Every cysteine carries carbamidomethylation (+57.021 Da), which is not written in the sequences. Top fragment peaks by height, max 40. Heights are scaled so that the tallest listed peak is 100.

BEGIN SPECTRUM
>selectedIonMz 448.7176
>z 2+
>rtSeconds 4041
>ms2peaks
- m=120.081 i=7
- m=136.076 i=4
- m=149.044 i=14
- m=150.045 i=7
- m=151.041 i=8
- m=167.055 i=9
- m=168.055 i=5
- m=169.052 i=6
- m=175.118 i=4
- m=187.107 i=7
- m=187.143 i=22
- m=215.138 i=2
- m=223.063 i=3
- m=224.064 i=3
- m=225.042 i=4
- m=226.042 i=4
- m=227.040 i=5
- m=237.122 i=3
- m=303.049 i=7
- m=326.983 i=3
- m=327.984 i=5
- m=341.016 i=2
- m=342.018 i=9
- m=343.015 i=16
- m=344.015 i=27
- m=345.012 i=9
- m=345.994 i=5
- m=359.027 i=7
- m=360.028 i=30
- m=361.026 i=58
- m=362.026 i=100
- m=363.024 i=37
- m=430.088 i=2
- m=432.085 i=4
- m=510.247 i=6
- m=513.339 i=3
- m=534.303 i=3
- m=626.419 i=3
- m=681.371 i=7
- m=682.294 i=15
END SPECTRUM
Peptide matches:
1) TLGDMFGR (confidence 90%)
Mods: none
Molecular formula: C38H61N11O12S
Precursor mass error: -1.7 ppm
Intensity explained: 12%
Backbone bonds with an ion: 3 of 7
Precursor neutral mass: 895.421 Da
Ion assignments:
- 120.081: immonium F
- 175.118: y1
- 187.143: a2
- 215.138: b2
- 510.247: y4
- 682.294: y6

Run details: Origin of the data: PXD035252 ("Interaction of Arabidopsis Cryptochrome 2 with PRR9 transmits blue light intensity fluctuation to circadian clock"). The biological material was derived from Arabidopsis thaliana. Experimental condition: genotype: PRR9:PRR9-GFP transgenic; material: seedlings; treatment: blue light 40 µmol m-2 s-1; time: 5 h blue light from ZT0 (ZT5); medium: MS medium with 3% sucrose; extract: GFP-Trap immunoprecipitation of PRR9-GFP, on-bead trypsin digest. The sample was digested using trypsin. Instrument used: Orbitrap Fusion Lumos. Fragmentation used: HCD.